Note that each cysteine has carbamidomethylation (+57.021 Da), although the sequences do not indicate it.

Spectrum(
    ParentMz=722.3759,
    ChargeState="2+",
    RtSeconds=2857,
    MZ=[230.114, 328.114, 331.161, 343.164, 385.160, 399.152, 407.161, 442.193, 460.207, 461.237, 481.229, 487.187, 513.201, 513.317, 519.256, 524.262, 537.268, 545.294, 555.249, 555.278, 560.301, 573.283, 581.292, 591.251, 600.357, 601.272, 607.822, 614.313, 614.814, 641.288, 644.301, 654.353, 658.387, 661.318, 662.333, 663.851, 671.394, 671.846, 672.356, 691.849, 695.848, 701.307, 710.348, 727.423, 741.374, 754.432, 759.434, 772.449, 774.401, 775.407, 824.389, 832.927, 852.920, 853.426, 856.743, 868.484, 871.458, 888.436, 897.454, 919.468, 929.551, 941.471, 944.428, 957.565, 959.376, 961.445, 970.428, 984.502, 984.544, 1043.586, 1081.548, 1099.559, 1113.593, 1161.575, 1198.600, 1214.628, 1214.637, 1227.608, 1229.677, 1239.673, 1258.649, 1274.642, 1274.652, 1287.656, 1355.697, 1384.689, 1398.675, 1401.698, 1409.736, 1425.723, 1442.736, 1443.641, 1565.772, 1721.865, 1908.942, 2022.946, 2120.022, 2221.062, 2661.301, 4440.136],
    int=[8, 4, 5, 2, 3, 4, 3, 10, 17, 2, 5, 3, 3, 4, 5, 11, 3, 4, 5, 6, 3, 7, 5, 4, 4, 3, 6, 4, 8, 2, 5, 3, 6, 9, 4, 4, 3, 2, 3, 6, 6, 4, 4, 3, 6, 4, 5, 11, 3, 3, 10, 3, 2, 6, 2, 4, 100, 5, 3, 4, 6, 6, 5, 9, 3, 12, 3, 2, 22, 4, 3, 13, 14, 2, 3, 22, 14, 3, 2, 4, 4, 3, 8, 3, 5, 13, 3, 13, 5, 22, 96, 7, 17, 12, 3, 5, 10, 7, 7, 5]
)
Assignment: TQTEIPIHWYR [confident, 99%]
Modified residues: none | Intensity explained: 32% | Cleavages seen: 8 of 10 | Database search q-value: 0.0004 | Observed mass: 1442.737 Da | Residues whose order the peaks leave open: W9-R11
Ions assigned: 524.262 y3; 661.318 y4; 774.401 y5; 871.458 y6; 984.544 y7; 1113.593 y8; 1214.628 y9; 607.822 y9^2; 671.846 y10^2; 230.114 b2; 331.161 b3; 460.207 b4; 573.283 b5; 644.301 y4-NH3; 442.193 b4-H2O; 555.278 b5-H2O; 545.294 a5

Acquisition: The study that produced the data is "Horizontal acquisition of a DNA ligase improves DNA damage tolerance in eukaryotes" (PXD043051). The sample derives from Adineta vaga. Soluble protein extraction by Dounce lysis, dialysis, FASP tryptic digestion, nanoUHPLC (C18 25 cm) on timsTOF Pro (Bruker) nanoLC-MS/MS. Conditions of this sample: material: whole animal soluble protein extract. Proteins were subjected to digestion with trypsin. The mass spectrometer was timsTOF Pro.